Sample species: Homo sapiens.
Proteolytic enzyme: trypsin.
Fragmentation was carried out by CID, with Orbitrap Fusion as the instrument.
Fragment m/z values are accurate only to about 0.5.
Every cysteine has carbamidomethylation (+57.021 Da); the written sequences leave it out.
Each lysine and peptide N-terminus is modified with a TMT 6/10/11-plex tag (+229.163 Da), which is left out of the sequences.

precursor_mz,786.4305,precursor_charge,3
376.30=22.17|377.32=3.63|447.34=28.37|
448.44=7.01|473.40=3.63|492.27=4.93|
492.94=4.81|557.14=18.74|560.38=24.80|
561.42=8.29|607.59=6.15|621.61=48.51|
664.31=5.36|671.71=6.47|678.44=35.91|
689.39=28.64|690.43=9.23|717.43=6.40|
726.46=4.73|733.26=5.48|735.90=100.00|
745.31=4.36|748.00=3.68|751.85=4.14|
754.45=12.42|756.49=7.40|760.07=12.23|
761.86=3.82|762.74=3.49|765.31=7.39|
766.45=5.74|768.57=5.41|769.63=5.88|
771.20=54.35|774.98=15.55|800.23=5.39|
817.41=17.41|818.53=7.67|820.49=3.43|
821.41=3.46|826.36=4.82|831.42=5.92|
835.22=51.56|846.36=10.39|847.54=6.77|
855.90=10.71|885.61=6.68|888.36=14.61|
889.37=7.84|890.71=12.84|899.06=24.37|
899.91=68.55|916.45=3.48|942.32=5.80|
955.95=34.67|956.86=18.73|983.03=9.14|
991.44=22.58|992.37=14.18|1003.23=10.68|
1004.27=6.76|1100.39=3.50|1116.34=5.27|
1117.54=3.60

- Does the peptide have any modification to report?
  None to report.

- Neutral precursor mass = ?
  The calculation (m/z − 1.00728) × 3 returns 2356.270 Da.

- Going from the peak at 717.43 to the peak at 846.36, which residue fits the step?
  The spacing comes out at 128.93. That corresponds to glutamate (E), residue mass 129.04.

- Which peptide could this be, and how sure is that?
  IQFVEHEELDAQELAK (prob. 99%)

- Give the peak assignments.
  y1	376.30
y1+i	377.32
y2	447.34
y2+i	448.44
y3	560.38
y3+i	561.42
b8²⁺	621.61
y4	689.39
y4+i	690.43
b4	717.43
y11²⁺	756.49
b11²⁺	771.20
y5	817.41
y5+i	818.53
b12²⁺	835.22
b5	846.36
b5+i	847.54
y6	888.36
y6+i	889.37
b13²⁺	899.91
b14²⁺	955.95
b15²⁺	991.44

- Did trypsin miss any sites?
  Zero missed sites.

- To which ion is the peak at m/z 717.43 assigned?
  Ion: b4. m/z: 717.43. Corresponds to the first 4 residues (IQFV), charge 1+.

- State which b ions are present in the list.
  b4, b5, b8, b11, b12, b13, b14 and b15.

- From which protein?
  Chondroitin sulfate synthase 1 (CHSY1, Q86X52), residues 480 to 495.